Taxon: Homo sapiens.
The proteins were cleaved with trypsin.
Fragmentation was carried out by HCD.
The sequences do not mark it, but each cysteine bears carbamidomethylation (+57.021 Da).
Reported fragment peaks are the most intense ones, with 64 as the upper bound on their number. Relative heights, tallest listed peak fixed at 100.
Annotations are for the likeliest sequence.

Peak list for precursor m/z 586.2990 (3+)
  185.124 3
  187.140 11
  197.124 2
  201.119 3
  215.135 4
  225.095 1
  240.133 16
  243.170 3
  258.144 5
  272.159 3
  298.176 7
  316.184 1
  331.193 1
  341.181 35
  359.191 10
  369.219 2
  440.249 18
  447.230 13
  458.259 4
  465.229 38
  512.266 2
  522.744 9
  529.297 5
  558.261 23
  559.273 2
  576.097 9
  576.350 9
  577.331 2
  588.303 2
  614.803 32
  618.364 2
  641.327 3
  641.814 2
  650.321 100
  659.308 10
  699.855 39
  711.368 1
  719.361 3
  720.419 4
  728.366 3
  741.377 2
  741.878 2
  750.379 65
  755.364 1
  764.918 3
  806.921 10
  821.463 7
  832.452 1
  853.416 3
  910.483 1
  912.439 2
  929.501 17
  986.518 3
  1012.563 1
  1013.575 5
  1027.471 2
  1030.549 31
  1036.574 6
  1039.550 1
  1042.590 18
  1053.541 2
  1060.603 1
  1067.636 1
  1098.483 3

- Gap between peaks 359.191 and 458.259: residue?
  That is a gap of 99.068, so it matches valine (V) (residue mass 99.068).

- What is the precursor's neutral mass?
  M = (m/z − 1.00728) × 3 = 1755.875 Da.

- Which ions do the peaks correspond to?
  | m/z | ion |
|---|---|
| 240.133 | b2-H2O |
| 258.144 | b2 |
| 272.159 | internal TVA |
| 331.193 | a3 |
| 341.181 | b3-H2O |
| 359.191 | b3 |
| 440.249 | b4-H2O |
| 447.230 | y4 |
| 458.259 | b4 |
| 465.229 | y9²⁺ |
| 522.744 | y10²⁺ |
| 529.297 | b5 |
| 558.261 | y11²⁺ |
| 614.803 | y12²⁺ |
| 641.814 | y13-NH3²⁺ |
| 650.321 | y13²⁺ |
| 659.308 | y6 |
| 699.855 | y14²⁺ |
| 741.377 | y15-H2O²⁺ |
| 741.878 | y15-H2O²⁺ 13C |
| 750.379 | y15²⁺ |
| 806.921 | y16²⁺ |
| 1098.483 | y11-NH3 |

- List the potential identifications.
  [Carbamyl]-TITVALADGGRPDNTGR, firm, 99%

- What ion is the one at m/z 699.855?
  m/z 699.855: y14²⁺, the last 14 residues (VALADGGRPDNTGR), charge 2+.

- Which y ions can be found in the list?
  y4, y6, y9, y10, y11, y12, y13, y14, y15 and y16.

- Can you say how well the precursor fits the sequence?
  Calculation gives m/z 586.3027, hence an error of -6.4 ppm.

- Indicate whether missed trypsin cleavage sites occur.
  There are none.